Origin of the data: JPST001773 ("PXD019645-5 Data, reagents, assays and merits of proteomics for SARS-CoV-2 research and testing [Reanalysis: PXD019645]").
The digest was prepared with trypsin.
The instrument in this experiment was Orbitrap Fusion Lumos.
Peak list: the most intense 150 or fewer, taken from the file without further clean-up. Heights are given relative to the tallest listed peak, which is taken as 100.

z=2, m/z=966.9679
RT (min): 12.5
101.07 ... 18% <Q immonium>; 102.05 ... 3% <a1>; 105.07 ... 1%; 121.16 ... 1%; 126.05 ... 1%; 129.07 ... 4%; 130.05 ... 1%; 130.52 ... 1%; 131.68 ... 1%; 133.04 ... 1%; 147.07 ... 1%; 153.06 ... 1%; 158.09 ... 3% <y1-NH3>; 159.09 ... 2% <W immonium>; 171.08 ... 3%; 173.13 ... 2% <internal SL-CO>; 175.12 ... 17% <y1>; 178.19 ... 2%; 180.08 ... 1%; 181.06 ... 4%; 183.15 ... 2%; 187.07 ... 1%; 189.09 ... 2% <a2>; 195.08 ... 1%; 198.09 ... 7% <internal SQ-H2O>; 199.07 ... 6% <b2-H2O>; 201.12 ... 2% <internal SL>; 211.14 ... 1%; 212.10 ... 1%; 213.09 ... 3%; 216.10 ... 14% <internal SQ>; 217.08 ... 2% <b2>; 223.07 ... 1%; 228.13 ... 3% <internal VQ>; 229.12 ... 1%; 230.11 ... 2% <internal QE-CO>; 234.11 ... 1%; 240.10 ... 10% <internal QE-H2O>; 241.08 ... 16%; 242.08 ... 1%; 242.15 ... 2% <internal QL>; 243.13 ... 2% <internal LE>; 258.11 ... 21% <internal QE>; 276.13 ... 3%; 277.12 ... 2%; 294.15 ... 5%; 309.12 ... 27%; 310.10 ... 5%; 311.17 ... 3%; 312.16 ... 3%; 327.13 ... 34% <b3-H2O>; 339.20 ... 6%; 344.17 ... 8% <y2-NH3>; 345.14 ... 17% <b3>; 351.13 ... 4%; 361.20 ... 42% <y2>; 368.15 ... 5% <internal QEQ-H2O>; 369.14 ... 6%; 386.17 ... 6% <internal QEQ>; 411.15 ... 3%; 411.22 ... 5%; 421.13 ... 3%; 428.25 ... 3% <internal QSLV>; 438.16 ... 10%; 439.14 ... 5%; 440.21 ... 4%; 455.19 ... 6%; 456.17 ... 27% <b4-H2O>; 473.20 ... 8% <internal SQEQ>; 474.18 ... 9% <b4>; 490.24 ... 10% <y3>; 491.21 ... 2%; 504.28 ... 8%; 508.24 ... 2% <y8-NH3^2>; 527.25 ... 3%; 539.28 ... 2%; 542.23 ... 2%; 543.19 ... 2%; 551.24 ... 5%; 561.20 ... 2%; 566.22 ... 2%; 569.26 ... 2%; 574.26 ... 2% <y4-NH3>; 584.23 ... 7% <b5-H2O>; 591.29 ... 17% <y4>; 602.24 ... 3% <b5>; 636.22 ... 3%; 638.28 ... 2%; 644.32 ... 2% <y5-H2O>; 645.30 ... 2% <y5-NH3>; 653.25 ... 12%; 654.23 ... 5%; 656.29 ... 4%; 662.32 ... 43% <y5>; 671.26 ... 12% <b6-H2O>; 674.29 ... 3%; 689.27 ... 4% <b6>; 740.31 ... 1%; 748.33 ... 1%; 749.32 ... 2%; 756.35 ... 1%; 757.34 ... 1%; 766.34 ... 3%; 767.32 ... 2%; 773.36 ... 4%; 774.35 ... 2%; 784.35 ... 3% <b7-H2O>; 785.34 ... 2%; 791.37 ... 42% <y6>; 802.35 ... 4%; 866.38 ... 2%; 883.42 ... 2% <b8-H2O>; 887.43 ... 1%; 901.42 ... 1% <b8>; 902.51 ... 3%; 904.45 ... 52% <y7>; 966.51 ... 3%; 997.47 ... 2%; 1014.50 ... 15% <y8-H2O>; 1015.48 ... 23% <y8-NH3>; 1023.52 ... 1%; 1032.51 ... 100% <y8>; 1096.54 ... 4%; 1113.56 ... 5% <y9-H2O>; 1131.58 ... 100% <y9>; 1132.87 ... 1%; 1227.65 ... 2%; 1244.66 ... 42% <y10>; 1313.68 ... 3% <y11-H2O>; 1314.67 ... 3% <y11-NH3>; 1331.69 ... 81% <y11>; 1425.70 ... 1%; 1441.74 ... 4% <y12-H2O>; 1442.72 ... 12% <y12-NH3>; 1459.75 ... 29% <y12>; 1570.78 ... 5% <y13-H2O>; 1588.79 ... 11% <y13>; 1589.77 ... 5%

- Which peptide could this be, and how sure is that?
  ESQEQSLVQLEATEWR (prob. 99%)

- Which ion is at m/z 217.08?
  mz=217.08; ion=b2; description=the first 2 residues (ES), charge 1+

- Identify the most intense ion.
  Ion: y9. m/z: 1131.58. Corresponds to the last 9 residues (VQLEATEWR), charge 1+.

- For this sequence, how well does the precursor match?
  Expected m/z 966.9685; deviation -0.6 ppm.

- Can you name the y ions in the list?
  y1, y2, y3, y4, y5, y6, y7, y8, y9, y10, y11, y12 and y13.